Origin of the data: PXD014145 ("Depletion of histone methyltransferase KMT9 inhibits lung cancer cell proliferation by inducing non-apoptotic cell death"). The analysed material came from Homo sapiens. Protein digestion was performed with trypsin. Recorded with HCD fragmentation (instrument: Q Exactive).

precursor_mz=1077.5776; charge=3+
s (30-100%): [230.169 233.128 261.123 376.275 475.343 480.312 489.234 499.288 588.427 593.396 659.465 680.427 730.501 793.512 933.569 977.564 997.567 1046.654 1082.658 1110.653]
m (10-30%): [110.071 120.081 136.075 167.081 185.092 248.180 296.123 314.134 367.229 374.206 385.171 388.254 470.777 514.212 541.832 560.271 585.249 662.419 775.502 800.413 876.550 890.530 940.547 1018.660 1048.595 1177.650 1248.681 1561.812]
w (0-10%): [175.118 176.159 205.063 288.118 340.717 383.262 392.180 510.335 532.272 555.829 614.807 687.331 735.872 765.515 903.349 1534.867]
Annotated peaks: 376.275 [y1 +K(tmt)]; 475.343 [y2 +V]; 588.427 [y3 +L]; 659.465 [y4 +A]; 730.501 [y5 +A]; 890.530 [y6 +C(cam)]; 977.564 [y7 +S]; 1048.595 [y8 +A]; 1177.650 [y9 +E]; 1248.681 [y10 +A]; 1561.812 [y13 +PSE]; 367.229 [b1 +(tmt)-H]; 480.312 [b2 +L]; 593.396 [b3 +L]; 680.427 [b4 +S]; 340.717 [b4++]; 793.512 [b5 +L]; 940.547 [b6 +M(ox)]; 470.777 [b6++]; 997.567 [b7 +G]; 499.288 [b7++]; 1110.653 [b8 +I]; 555.829 [b8++]; 662.419 [b4-H2O]; 775.502 [b5-H2O]; 388.254 [b5-H2O++]; 876.550 [b6-CH4SO]; 933.569 [b7-CH4SO]; 1046.654 [b8-CH4SO]; 765.515 [a5]; 1082.658 [a8]; 167.081 [int(PS-H2O)]; 185.092 [int(PS)]; 205.063 [int(M(ox)G)]; 233.128 [int(PY-CO)]; 261.123 [int(PY)]; 288.118 [int(SEA)]; 296.123 [int(PSE-H2O)]; 314.134 [int(PSE)]; 374.206 [int(IPY)]; 385.171 [int(APSE)]; 392.180 [int(YLD)]; 489.234 [int(PYLD)]; 514.212 [int(PSEAE)]; 560.271 [int(PYLDA)]; 585.249 [int(PSEAEA)]; 110.071 [imm H]; 136.075 [imm Y]; 230.169 [intact tag]
Best candidate: (tmt)-HLLSLM(ox)GIPYLDAPSEAEASC(cam)AALVK(tmt) (high, 99%)
Modified residues: a TMT 6/10/11-plex tag on the N-terminus, oxidation on M6, carbamidomethylation on C21 and a TMT 6/10/11-plex tag on K26 | Monoisotopic mass: 3229.7133 Da | Mass error: -0.7 ppm | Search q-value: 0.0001 | From protein: Flap endonuclease 1 (FEN1, P39748) | Residues: 143-168 | Species: Homo sapiens | Stretches of unproven order: P9-A13, P14-E16